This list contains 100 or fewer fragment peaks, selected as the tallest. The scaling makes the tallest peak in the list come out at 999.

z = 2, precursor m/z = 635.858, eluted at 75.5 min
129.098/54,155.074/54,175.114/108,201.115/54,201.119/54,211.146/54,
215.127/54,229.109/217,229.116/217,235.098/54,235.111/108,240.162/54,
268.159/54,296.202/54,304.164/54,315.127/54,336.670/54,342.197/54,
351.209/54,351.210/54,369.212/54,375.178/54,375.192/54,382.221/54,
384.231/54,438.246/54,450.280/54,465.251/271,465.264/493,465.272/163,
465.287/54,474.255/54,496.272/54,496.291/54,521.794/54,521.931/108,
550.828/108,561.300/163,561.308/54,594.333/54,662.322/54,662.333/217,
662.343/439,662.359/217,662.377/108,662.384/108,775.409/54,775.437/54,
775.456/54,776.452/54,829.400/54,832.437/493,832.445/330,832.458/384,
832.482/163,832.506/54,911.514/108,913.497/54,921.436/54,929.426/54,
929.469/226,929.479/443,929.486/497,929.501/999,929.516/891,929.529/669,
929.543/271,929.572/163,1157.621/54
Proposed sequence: LDLPGLTSVAER, 99%
PTMs: none | Molecular formula: C55H95N15O19 | Monoisotopic mass: 1269.6929 Da | Intensity explained: 27% | Cleavages seen: 9 of 11 | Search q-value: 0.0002 | Precursor neutral mass: 1269.701 Da
Annotation: {"y2 +ER": 304.164, "y3 +A": 375.192, "y5 +SV": 561.300, "y6 +T": 662.343, "y7 +L": 775.437, "y8 +G": 832.458, "y9 +P": 929.501, "y9²⁺": 465.251, "y10²⁺ +L": 521.794, "y11 +D": 1157.621, "b2 +LD": 229.116, "b3 +L": 342.197, "b5 +PG": 496.272, "a2": 201.119, "internal-PGLT": 369.212}

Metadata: Organism(s): Chlamydomonas reinhardtii. Cleavage enzyme: trypsin. Acquired on TripleTOF 5600.